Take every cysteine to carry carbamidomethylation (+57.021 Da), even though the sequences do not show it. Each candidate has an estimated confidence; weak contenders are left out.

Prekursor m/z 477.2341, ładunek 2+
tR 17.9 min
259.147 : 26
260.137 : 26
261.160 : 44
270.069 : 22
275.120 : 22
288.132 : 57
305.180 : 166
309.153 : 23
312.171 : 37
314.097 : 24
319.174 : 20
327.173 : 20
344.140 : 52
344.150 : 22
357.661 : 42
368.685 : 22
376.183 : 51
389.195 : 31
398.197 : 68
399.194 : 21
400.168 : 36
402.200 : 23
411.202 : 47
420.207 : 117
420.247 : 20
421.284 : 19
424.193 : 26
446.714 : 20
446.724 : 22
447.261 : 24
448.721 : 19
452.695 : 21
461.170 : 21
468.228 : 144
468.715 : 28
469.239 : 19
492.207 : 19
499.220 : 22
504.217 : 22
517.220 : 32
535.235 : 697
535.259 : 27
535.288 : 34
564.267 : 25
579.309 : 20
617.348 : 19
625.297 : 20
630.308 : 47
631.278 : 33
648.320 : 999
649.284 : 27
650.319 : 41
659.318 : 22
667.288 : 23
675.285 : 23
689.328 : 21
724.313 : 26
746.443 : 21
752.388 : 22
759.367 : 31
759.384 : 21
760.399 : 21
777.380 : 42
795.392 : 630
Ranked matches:
* GTFLDDTGK | 99%
Monoisotopic mass: 952.4502 Da; Precursor error: +3.6 ppm; Share of listed intensity explained: 73%; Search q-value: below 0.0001; Stretches of unproven order: T7-K9
Annotated peaks: 261.160 (internal-FL); 288.132 (b3-H2O); 305.180 (y3); 389.195 (y7-H2O²⁺); 398.197 (y7²⁺); 402.200 (y4-H2O); 420.207 (y4); 448.721 (y8²⁺); 468.228 (precursor-H2O²⁺); 468.715 (precursor-NH3²⁺); 517.220 (y5-H2O); 535.235 (y5); 630.308 (y6-H2O); 631.278 (b6-H2O); 648.320 (y6); 649.284 (b6); 777.380 (y7-H2O); 795.392 (y7)

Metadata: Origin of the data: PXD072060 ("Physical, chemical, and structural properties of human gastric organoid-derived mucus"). The study covers Homo sapiens and Sus scrofa domesticus. Proteins were subjected to digestion with trypsin. The data come from Bruker Daltonics timsTOF series.